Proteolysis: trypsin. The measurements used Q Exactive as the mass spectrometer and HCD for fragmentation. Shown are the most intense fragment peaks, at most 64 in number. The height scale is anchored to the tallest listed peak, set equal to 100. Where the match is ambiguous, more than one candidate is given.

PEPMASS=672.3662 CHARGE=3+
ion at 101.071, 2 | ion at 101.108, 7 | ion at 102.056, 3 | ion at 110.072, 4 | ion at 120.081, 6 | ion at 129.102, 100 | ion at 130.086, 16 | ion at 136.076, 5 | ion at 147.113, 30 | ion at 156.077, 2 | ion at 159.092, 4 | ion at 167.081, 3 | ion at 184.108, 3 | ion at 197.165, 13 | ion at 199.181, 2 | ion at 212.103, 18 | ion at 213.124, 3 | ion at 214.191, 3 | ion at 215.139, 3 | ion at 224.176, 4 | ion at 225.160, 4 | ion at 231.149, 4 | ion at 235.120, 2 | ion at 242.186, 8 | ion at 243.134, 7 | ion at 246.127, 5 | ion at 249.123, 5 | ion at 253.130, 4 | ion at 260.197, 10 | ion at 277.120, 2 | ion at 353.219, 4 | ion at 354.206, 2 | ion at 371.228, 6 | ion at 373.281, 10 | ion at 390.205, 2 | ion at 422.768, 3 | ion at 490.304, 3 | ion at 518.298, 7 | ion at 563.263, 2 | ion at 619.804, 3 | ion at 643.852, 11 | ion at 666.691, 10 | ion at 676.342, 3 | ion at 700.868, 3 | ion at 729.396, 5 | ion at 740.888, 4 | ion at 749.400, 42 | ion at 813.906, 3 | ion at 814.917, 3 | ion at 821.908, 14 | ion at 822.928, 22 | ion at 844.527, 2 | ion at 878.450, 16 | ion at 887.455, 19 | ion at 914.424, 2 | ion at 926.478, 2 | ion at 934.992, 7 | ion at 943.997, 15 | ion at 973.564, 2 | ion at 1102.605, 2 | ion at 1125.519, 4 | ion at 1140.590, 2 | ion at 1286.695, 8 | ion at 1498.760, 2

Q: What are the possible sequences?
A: KIEFPNPSEESRLDILK 0.99

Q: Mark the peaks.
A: 101.108 a1, 102.056 E immonium, 120.081 F immonium, 129.102 y1-H2O, 130.086 y1-NH3, 147.113 y1, 184.108 PN-CO internal, 212.103 PN internal, 214.191 a2, 215.139 IE-CO internal, 224.176 b2-H2O, 225.160 b2-NH3, 242.186 b2, 243.134 IE internal, 249.123 EF-CO internal, 260.197 y2, 277.120 EF internal, 353.219 b3-H2O, 354.206 b3-NH3, 371.228 b3, 373.281 y3, 390.205 IEF internal, 422.768 y7^2, 490.304 a4, 518.298 b4, 643.852 y11^2, 666.691 precursor-NH3^3, 700.868 y12^2, 729.396 b6, 740.888 y13-NH3^2, 749.400 y13^2, 821.908 b14^2, 822.928 y14^2, 844.527 y7, 878.450 b15^2, 887.455 y15^2, 926.478 b16-NH3^2, 934.992 b16^2, 943.997 y16^2, 973.564 y8, 1102.605 y9, 1286.695 y11

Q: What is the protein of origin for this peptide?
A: AAA+ ATPase domain-containing protein (AXG93_1923s1250, A0A176VCD4), residues 447 to 463 (not unique: other genes encoding it, 1).

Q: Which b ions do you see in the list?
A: b2, b3, b4, b6, b14, b15 and b16.

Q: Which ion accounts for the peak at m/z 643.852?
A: m/z 643.852: y11^2, the last 11 residues (PSEESRLDILK), charge 2+.